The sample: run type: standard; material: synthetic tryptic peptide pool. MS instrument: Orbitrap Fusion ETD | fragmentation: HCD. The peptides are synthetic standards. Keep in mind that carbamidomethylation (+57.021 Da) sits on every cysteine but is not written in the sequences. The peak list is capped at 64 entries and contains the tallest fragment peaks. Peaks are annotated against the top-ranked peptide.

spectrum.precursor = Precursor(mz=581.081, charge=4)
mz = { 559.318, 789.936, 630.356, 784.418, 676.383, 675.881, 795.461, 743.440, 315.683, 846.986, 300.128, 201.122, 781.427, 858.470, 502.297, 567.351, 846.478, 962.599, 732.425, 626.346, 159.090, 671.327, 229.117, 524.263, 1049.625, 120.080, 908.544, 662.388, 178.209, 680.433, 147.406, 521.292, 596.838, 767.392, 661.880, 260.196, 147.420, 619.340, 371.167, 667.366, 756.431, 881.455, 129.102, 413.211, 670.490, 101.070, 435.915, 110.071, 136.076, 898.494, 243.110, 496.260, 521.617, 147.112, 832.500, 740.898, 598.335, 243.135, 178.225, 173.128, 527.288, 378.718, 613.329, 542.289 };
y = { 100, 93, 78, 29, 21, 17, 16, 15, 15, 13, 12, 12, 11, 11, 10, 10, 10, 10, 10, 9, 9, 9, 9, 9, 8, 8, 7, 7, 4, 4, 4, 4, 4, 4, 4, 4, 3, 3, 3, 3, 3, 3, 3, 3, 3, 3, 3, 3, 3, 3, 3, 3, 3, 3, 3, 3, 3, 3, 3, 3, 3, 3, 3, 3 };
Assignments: y1 147.112 | y2 260.196 | y4 502.297 | y5 559.318 | y6 630.356 | y6^2 315.683 | y7 743.440 | y8 858.470 | b4 524.263 | b5 671.327 | b6 784.418 | b10^2 626.346 | b11^2 675.881 | b12^2 732.425 | b13^2 789.936 | b14^2 846.478 | y1-H2O 129.102 | y5-NH3 542.289 | y6-NH3 613.329 | b11-NH3^2 667.366 | b13-NH3^2 781.427 | a4 496.260 | int SL-CO 173.128 | int SL 201.122 | int EV 229.117 | int NQ 243.110 | int LE 243.135 | int GNQ 300.128 | int AGNQ 371.167 | int GNQL 413.211 | int PKLEV 567.351 | int PKLEVL 680.433 | immonium Q 101.070 | immonium H 110.071 | immonium F 120.080 | immonium W 159.090 | b11^2 isotope 676.383 | b14^2 isotope 846.986
Proposed sequence: WSLHFLPKLEVLDLAGNQLK
Confidence: very strong, 99%
Other contenders: none
Mods: none; Elemental formula: C110H173N27O28; Matched intensity: 83%; Bonds covered: 12 of 19; Neutral mass: 2320.295 Da; Termini: one end was not made by the enzyme